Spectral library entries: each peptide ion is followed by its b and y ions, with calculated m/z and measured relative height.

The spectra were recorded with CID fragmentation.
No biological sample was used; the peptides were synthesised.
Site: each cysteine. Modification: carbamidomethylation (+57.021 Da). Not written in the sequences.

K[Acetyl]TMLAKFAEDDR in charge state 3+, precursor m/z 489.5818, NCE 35
```
175.119 [70] (y1)
272.160 [140] (b2)
290.146 [340] (y2)
303.130 [10] (y5(2+))
358.212 [10] (b6(2+))
376.664 [110] (y6(2+))
403.201 [80] (b3)
405.173 [80] (y3)
431.746 [60] (b7(2+))
440.712 [70] (y7(2+))
467.265 [70] (b8(2+))
476.230 [150] (y8(2+))
516.285 [60] (b4)
531.786 [20] (b9(2+))
532.772 [190] (y9(2+))
534.215 [230] (y4)
587.322 [100] (b5)
589.300 [140] (b10(2+))
598.292 [1000] (y10(2+))
605.253 [230] (y5)
646.813 [40] (b11(2+))
648.816 [320] (y11(2+))
715.417 [50] (b6)
752.321 [180] (y6)
862.486 [20] (b7)
880.416 [10] (y7)
933.523 [10] (b8)
```

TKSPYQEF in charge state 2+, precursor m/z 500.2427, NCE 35
```
166.086 [170] (y1)
230.150 [410] (b2)
295.129 [90] (y2)
317.182 [90] (b3)
353.182 [30] (b6(2+))
414.235 [50] (b4)
417.703 [440] (b7(2+))
423.187 [110] (y3)
449.719 [60] (y7(2+))
577.298 [60] (b5)
586.251 [40] (y4)
683.304 [130] (y5)
705.357 [160] (b6)
770.336 [1000] (y6)
834.399 [290] (b7)
898.430 [10] (y7)
```

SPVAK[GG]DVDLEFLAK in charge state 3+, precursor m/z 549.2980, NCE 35
```
185.092 [110] (b2)
218.150 [90] (y2)
284.160 [190] (b3)
299.171 [50] (b5(2+))
331.234 [60] (y3)
355.198 [130] (b4)
356.685 [90] (b6(2+))
360.718 [130] (y6(2+))
406.219 [280] (b7(2+))
418.232 [60] (y7(2+))
463.733 [340] (b8(2+))
467.766 [130] (y8(2+))
478.302 [340] (y4)
520.275 [500] (b9(2+))
525.279 [20] (y9(2+))
584.796 [60] (b10(2+))
597.336 [120] (b5)
607.345 [550] (y5)
646.348 [360] (y10(2+))
658.330 [60] (b11(2+))
681.867 [1000] (y11(2+))
712.362 [150] (b6)
714.872 [80] (b12(2+))
720.429 [470] (y6)
731.401 [690] (y12(2+))
750.391 [80] (b13(2+))
779.927 [60] (y13(2+))
811.431 [80] (b7)
835.456 [640] (y7)
926.458 [70] (b8)
934.524 [60] (y8)
1049.551 [80] (y9)
```

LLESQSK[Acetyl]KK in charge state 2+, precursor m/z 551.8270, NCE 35
```
227.175 [290] (b2)
275.208 [40] (y2)
330.706 [20] (y5(2+))
356.218 [80] (b3)
374.222 [120] (y6(2+))
414.727 [10] (b7(2+))
438.743 [690] (y7(2+))
443.250 [40] (b4)
445.313 [80] (y3)
478.774 [20] (b8(2+))
495.285 [720] (y8(2+))
532.345 [260] (y4)
571.309 [20] (b5)
658.341 [20] (b6)
660.404 [140] (y5)
747.436 [780] (y6)
828.446 [40] (b7)
876.479 [1000] (y7)
956.541 [80] (b8)
989.563 [40] (y8)
```

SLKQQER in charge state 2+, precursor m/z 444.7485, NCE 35
```
175.119 [200] (y1)
201.123 [90] (b2)
229.142 [20] (b4(2+))
280.643 [40] (y4(2+))
293.171 [20] (b5(2+))
304.162 [90] (y2)
329.218 [80] (b3)
344.690 [1000] (y5(2+))
401.233 [130] (y6(2+))
432.220 [510] (y3)
457.277 [120] (b4)
560.279 [830] (y4)
585.336 [70] (b5)
688.374 [390] (y5)
714.378 [120] (b6)
```

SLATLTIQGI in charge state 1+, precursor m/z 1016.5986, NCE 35
```
486.292 [125] (b5)
531.314 [156] (y5)
587.340 [344] (b6)
644.398 [156] (y6)
700.424 [719] (b7)
745.445 [312] (y7)
816.483 [188] (y8)
828.483 [1000] (b8)
885.504 [938] (b9)
```